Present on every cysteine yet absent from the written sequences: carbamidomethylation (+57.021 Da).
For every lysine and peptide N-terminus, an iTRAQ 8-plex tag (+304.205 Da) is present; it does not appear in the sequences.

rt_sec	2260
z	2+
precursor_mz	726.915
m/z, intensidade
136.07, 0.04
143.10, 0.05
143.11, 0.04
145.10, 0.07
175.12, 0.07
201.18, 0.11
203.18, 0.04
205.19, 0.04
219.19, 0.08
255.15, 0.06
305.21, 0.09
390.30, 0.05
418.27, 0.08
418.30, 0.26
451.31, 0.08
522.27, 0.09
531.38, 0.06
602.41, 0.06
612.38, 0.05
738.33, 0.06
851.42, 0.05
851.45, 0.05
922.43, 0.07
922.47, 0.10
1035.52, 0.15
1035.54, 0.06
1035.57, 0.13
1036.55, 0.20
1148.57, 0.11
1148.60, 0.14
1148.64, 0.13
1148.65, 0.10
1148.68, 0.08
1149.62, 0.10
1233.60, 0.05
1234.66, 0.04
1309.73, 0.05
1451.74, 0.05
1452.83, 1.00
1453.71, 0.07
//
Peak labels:
Imm-Y 136.07
y1 175.12
y2-NH3 255.15
tag ion 305.21
a1 390.30
b1 418.30
y4 522.27
b2 531.38
b3 602.41
y7 851.42
y8 922.47
y9 1035.54
parent 1452.83
Candidate: ILAISESYPR
Est. probability: 99%
Theoretical neutral mass: 1451.8291 Da | Matched intensity: 47% | Taxon: Felis catus | Order taken from the database: I4-E6, S7-P9

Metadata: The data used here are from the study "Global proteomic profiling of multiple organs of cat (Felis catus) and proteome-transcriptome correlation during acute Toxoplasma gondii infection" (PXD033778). The origin of the sample is Felis catus. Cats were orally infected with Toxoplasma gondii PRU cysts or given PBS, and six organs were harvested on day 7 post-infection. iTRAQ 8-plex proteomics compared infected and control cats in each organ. Recorded for this sample: time: 7 days post-infection. The digest was prepared with trypsin. Run on TripleTOF 5600.